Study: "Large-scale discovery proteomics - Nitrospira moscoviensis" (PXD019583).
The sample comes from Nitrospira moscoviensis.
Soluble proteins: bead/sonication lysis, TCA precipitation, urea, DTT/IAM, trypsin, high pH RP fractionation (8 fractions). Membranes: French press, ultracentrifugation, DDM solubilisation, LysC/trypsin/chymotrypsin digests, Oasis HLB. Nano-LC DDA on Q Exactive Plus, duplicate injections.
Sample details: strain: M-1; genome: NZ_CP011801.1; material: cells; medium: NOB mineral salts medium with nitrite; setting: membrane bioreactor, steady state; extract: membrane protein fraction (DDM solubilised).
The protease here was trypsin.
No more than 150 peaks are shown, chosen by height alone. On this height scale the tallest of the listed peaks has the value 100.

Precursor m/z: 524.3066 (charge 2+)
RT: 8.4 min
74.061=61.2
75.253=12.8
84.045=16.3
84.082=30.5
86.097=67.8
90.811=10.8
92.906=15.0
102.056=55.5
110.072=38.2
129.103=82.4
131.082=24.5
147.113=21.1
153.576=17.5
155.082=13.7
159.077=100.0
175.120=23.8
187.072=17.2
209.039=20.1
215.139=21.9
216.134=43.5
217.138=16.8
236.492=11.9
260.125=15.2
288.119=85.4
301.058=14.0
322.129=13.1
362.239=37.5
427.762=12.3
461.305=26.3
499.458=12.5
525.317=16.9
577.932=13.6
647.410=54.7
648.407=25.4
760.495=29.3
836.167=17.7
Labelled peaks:
  147.11 y1
  362.24 y3
  461.31 y4
  647.41 y6
  760.50 y7
  159.08 b2
  288.12 b3
  129.10 y1-H2O
  74.06 a1
  131.08 a2
  260.13 a3
  187.07 int. GE
  216.13 int. SK
  84.05 E-H2O immonium
  84.08 K-NH3 immonium
  86.10 L/I immonium
  102.06 E immonium
  217.14 int. SK isotope
Ranked matches:
- TGEISVVSKK - 99%
Modifications: none
Molecular formula: C45H82N12O16
Theoretical neutral mass: 1046.5972 Da
Precursor error: +1.4 ppm
Intensity explained: 72%
Protein: Transcription termination/antitermination protein NusA (nusA, A0A0K2GIS2)
Location: 53-62
Organism: Nitrospira moscoviensis
Measured neutral mass: 1046.599 Da
Stretches of unproven order: T1-G2, S5-V6, S8-K9